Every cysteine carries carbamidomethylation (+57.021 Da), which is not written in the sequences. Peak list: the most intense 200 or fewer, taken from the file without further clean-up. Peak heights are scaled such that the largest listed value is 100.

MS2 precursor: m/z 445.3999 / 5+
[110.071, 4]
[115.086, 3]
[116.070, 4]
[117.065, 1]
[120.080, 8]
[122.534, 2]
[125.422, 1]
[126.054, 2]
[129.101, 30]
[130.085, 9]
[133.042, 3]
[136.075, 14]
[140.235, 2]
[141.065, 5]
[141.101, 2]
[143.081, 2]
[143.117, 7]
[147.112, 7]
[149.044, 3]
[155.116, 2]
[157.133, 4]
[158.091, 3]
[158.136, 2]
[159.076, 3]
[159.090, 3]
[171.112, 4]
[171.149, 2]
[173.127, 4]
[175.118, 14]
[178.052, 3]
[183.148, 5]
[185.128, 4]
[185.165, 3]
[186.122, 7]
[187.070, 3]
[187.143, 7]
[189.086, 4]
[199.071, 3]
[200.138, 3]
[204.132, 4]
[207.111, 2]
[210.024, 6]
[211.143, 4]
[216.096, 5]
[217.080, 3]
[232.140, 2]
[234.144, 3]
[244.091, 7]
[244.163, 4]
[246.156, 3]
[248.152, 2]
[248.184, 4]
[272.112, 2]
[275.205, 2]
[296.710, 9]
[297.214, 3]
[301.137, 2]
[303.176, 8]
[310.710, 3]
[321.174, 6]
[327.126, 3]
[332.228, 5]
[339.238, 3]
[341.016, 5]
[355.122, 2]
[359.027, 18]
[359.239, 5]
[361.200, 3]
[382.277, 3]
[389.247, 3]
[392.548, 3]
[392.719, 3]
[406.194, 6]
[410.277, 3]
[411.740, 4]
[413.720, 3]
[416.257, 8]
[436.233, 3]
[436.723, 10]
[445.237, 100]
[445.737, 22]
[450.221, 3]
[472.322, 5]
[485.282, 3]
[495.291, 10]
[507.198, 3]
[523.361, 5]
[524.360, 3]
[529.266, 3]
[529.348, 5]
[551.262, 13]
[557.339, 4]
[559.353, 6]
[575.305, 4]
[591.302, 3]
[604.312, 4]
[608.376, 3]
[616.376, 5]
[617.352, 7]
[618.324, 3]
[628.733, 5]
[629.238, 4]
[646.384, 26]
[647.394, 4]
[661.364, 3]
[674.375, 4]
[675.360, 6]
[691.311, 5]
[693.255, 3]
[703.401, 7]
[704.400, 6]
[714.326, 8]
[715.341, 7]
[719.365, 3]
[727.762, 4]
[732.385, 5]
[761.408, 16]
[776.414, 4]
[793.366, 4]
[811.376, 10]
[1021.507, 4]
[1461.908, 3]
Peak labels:
* 147.112 = y1+
* 275.205 = y2+
* 332.228 = y3+
* 495.291 = y4+
* 248.152 = y4++
* 608.376 = y5+
* 129.101 = y1-H2O+
* 130.085 = y1-NH3+
* 116.070 = a1+
* 110.071 = imm. H
* 120.080 = imm. F
* 133.042 = imm. C(cam)
* 136.075 = imm. Y
Peptide call: (ac)-TERFDCHHCNESLYGKK
How sure: 90%
Mods: acetylation on the N-terminus
Calculated mass: 2221.9633 Da
Error: -0.1 ppm
Bond coverage: 5 of 16
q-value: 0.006
Source protein: Four and a half LIM domains protein 2 (Fhl2, O70433)
Position in protein: 2-18

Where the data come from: The sample originates from Mus musculus. Recorded for this sample: material: keratinocytes; genotype: Cre-inducible TurboID-MAP3K1 transgenic. Protein cleavage by trypsin. Which instrument and fragmentation? Orbitrap Eclipse and HCD.